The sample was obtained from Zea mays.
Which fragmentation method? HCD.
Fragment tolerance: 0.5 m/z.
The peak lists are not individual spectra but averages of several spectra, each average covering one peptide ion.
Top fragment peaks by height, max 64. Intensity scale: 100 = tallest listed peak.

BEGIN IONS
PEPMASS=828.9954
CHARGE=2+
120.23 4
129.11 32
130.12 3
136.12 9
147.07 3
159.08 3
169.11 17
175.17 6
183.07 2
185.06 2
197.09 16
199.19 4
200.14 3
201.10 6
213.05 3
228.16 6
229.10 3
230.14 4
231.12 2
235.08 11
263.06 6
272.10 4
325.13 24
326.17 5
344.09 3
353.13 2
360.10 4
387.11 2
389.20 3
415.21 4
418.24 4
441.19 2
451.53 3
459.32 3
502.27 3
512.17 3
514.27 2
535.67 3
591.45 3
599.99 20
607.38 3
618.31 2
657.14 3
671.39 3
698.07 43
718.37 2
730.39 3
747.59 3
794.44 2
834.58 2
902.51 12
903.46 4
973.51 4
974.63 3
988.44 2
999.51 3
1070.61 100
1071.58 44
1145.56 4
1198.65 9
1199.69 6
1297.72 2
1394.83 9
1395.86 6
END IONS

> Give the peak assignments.
- y1, 175.17
- a2, 235.08
- b2, 263.06
- b3, 360.10
- b4-H2O, 441.19
- b4, 459.32
- y4, 514.27
- y11^2, 599.99
- y13^2, 698.07
- y6, 718.37
- y14^2, 747.59
- b8-H2O, 834.58
- y8, 902.51
- y8 13C, 903.46
- y9, 973.51
- y9 13C, 974.63
- y10, 1070.61
- y10 13C, 1071.58
- y11, 1198.65
- y11 13C, 1199.69
- y12, 1297.72
- y13, 1394.83
- y13 13C, 1395.86

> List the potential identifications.
YVPVKPAPSGFILLR
Estimated confidence: 99%

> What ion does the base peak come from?
At m/z 1070.61 the ion is y10, which denotes the last 10 residues (PAPSGFILLR), charge 1+.